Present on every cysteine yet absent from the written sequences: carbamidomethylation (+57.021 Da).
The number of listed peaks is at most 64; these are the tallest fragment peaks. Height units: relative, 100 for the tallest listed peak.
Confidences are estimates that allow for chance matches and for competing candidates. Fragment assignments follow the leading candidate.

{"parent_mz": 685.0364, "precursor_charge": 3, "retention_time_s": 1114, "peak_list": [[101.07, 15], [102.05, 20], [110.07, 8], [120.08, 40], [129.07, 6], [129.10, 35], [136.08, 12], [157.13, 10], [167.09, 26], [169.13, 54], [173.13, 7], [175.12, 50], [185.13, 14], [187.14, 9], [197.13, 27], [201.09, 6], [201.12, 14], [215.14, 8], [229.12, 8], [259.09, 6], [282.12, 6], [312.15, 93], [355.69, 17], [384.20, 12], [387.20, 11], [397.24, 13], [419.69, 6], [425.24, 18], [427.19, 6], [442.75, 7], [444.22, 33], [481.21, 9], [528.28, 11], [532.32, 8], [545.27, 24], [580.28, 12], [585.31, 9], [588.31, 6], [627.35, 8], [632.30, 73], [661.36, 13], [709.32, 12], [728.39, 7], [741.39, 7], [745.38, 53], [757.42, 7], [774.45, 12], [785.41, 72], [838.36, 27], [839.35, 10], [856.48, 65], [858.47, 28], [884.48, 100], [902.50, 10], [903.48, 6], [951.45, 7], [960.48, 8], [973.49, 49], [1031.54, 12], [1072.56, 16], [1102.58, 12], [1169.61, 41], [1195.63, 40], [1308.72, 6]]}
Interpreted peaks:
884.48: b8
312.15: int(PVD)
632.30: y6
785.41: b7
856.48: a8
169.13: int(VP-CO)
745.38: y7
175.12: y1
973.49: y9
1169.61: y11
1195.63: b11
444.22: y4
858.47: y8
197.13: int(VP)
545.27: y5
102.05: imm. E
425.24: int(PVDI)
355.69: b6-H2O^2+
1072.56: y10
201.12: int(VT)
384.20: b7-H2O^2+
387.20: y3
528.28: b4
585.31: y11^2+
229.12: int(EV)
627.35: b5
757.42: a7
173.13: int(VT-CO)
728.39: b6
442.75: b8^2+
1308.72: b12
427.19: y4-NH3
259.09: int(EE)
Plausible peptides:
1) RIEEVTGVPVDIISTGPDR - very high, 99%
PTMs: none
Calculated monoisotopic mass: 2052.0851 Da
Explained intensity: 72%
Bonds covered: 14 of 18
Precursor neutral mass: 2052.087 Da

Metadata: The proteins were cleaved with trypsin. MS instrument: Q Exactive HF | fragmentation: HCD.